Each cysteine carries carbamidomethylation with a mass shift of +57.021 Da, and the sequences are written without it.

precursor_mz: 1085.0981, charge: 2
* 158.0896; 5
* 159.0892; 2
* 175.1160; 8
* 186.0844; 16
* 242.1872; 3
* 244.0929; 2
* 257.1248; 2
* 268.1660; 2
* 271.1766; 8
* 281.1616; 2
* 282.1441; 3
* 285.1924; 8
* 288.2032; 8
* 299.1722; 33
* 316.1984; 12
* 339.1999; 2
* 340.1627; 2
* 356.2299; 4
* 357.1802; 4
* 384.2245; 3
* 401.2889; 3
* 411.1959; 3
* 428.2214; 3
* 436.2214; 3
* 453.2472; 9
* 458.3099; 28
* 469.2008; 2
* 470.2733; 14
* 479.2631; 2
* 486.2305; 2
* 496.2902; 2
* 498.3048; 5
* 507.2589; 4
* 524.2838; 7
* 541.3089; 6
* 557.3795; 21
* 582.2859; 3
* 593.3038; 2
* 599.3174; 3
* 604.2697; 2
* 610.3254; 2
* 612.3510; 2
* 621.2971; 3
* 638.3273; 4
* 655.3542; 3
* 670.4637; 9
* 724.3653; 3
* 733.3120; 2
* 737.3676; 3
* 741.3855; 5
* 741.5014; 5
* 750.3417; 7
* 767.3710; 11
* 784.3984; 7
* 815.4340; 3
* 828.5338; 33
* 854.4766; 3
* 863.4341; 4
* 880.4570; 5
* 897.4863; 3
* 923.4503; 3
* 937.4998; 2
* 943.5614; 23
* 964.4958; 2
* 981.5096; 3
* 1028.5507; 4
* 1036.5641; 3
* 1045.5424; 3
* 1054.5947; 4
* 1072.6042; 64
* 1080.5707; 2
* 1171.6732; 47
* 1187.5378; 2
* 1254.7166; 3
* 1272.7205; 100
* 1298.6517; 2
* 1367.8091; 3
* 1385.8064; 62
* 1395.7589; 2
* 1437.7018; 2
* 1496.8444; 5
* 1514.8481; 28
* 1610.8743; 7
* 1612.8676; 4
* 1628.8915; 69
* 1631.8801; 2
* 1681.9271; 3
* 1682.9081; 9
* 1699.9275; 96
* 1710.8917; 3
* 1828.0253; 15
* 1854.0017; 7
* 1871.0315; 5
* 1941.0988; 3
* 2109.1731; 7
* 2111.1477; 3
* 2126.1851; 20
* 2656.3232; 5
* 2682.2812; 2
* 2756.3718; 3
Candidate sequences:
1) NALK[Carbamyl]ANELTVEDSAIVGIIR, 0.90
PTMs: carbamylation on K4 | Molecular formula: C93H161N27O32 | Calculated monoisotopic mass: 2168.1801 Da | Error: +0.7 ppm | Share of listed intensity explained: 78% | Precursor neutral mass: 2168.182 Da | Residues whose order the peaks leave open: N1-L3, I19-R20
Marked peaks: [(288.2032, "y2"), (401.2889, "y3"), (458.3099, "y4"), (557.3795, "y5"), (670.4637, "y6"), (741.5014, "y7"), (828.5338, "y8"), (943.5614, "y9"), (1072.6042, "y10"), (1171.6732, "y11"), (1272.7205, "y12"), (1385.8064, "y13"), (1514.8481, "y14"), (1628.8915, "y15"), (1699.9275, "y16"), (1871.0315, "y17"), (299.1722, "b3"), (470.2733, "b4"), (541.3089, "b5"), (655.3542, "b6"), (784.3984, "b7"), (897.4863, "b8"), (1054.5947, "y10-H2O"), (1254.7166, "y12-H2O"), (1496.8444, "y14-H2O"), (1610.8743, "y15-H2O"), (1681.9271, "y16-H2O"), (1682.9081, "y16-NH3"), (1854.0017, "y17-NH3"), (281.1616, "b3-H2O"), (282.1441, "b3-NH3"), (453.2472, "b4-NH3"), (524.2838, "b5-NH3"), (638.3273, "b6-NH3"), (767.3710, "b7-NH3"), (880.4570, "b8-NH3"), (981.5096, "b9-NH3"), (1080.5707, "b10-NH3"), (271.1766, "a3"), (244.0929, "int NE"), (285.1924, "int LK[Carbamyl]"), (356.2299, "int ALK[Carbamyl]"), (357.1802, "int NEL"), (486.2305, "int K[Carbamyl]ANE")]

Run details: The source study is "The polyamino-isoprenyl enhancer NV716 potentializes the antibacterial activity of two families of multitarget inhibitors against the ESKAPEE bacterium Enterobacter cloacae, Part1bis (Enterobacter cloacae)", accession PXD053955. Sample source (organism): Enterobacter cloacae. Recorded for this sample: strain: ATCC 23355; material: cell lysate; extract: streptavidin enrichment of click-labelled proteins. Digested with trypsin. Spectra from Q Exactive Plus. Processing: isotope clusters collapsed and converted to charge 1; other peaks left as measured.